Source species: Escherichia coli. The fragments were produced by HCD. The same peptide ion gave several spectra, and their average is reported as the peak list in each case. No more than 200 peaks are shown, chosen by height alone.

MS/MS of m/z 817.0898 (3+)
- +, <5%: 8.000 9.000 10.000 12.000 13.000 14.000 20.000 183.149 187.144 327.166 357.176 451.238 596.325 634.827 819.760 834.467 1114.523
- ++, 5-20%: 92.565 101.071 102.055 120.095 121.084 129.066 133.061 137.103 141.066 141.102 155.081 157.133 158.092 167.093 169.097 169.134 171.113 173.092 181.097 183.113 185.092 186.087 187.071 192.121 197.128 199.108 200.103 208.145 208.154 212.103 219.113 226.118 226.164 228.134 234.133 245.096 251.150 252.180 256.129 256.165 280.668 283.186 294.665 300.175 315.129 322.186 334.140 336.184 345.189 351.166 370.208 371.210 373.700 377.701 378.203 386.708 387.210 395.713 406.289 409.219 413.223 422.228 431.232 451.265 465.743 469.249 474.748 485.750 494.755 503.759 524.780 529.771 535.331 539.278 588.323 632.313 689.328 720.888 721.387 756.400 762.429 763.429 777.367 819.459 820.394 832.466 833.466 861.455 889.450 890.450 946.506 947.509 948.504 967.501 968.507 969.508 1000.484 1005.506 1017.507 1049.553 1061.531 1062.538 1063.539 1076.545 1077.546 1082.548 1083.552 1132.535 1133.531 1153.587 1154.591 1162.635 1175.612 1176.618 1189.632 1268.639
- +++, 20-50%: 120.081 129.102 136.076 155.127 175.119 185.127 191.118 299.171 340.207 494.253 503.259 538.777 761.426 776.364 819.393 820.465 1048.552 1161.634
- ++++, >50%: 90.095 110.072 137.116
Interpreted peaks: 101.07 [immonium Q], 102.06 [immonium E], 110.07 [immonium H], 136.08 [immonium Y], 137.12 [y(1)-H2O], 155.13 [y(1)], 186.09 [internal GGA], 208.15 [y(2)-H2O], 226.16 [y(2)], 283.19 [y(3)], 294.67 [b(5)++], 315.13 [internal EGGA], 336.18 [b(6)-H2O++], 340.21 [y(4)], 345.19 [b(6)++], 357.18 [internal DQI], 386.71 [b(7)-H2O++], 387.21 [b(7)-H2O++ isotope], 395.71 [b(7)++], 409.22 [internal LGHT], 422.23 [b(8)-H2O++], 431.23 [b(8)++], 451.24 [y(5)-H2O], 451.27 [b(4)], 465.74 [b(9)-H2O++], 469.25 [y(5)], 474.75 [b(9)++], 494.25 [b(10)-H2O++], 494.76 [b(10)-H2O++ isotope], 503.26 [b(10)++], 503.76 [b(10)++ isotope], 529.77 [b(11)-H2O++], 538.78 [b(11)++], 539.28 [b(11)++ isotope], 588.32 [b(5)], 632.31 [y(6)], 689.33 [y(7)], 776.36 [y(8)], 777.37 [y(8) isotope], 833.47 [a(8)], 834.47 [a(8) isotope], 861.46 [b(8)], 889.45 [y(9)], 890.45 [y(9) isotope], 1000.48 [y(10)-NH3], 1005.51 [b(10)], 1017.51 [y(10)], 1048.55 [a(11)], 1049.55 [a(11) isotope], 1076.55 [b(11)], 1077.55 [b(11) isotope], 1114.52 [y(11)-H2O], 1132.54 [y(11)], 1133.53 [y(11) isotope], 1161.63 [a(12)], 1162.64 [a(12) isotope], 1189.63 [b(12)]
Sequence: R(+10)NLGHTTASGAIKDQISGYEGGAK(+8) (99%)
Formula: C90[13C]12H167N27[15N]6O36; Monoisotopic mass: 2448.2476 Da; Bond coverage: 20 of 23; Source protein: Penicillin-binding protein 1A (mrcA, P02918); Position in protein: 748-771; Taxon: Escherichia coli